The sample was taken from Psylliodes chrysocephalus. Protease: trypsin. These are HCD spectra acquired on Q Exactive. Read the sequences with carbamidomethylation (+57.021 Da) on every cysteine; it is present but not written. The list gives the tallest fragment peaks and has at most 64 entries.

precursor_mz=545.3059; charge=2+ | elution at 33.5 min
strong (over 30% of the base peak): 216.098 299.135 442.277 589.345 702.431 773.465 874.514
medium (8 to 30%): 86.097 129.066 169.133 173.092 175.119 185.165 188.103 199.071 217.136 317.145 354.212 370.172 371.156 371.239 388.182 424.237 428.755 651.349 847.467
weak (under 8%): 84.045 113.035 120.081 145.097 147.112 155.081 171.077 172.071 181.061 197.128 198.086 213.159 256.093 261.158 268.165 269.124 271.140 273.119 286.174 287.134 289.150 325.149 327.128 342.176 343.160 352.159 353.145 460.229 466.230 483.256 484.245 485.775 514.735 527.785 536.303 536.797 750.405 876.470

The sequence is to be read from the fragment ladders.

In neutral form, the 2+ precursor at m/z 545.3059 has a mass of 1088.597 Da.

From a start of water plus a proton (19.018), the y ions read from the C-terminal end:
y1 175.119: +156.101 = R
y3 371.239: +196.120 = possibly P + V
y4 442.277: +71.038 = A
y5 589.345: +147.068 = F
y6 702.431: +113.086 = L/I
y7 773.465: +71.034 = A
y8 874.514: +101.049 = T
Whole peptide (MH+) minus the last y ion: 215.09 = possibly N + T, or Q + S

The b-ion series, read from the N-terminus, with a start of 1.007 (one proton):
b2 216.098: +215.091 = possibly N + T, or Q + S
b3 317.145: +101.047 = T
b4 388.182: +71.037 = A

So far the sequence reads [gap 215.091]TALFA[gap 196.120]R, with masses in place of the unread parts. Leu and Ile weigh the same, so both are written L.

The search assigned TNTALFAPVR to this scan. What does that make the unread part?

215.091 = TN (calculated 215.091)
196.120 = PV (calculated 196.121)
Calculated mass 1088.598 Da; observed 1088.597 Da.

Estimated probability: 99%
Fragment matches:
y1: 175.119
y3: 371.239
y4: 442.277
y5: 589.345
y6: 702.431
y7: 773.465
y8: 874.514
b2: 216.098
b3: 317.145
b4: 388.182
y3-NH3: 354.212
y8-H2O++: 428.755
y9-H2O++: 485.775
b2-H2O: 198.086
b2-NH3: 199.071
b3-H2O: 299.135
b4-H2O: 370.172
b4-NH3: 371.156
b5-H2O: 483.256
a2: 188.103
a3: 289.150
prec-H2O++: 536.303
prec-NH3++: 536.797
int(TA-CO): 145.097
int(TA-H2O): 155.081
int(PV-CO): 169.133
int(TA): 173.092
int(PV): 197.128
int(LF): 261.158
int(APV): 268.165
int(NTA-H2O): 269.124
int(TAL): 286.174
int(NTA): 287.134
imm. L/I: 86.097
imm. F: 120.081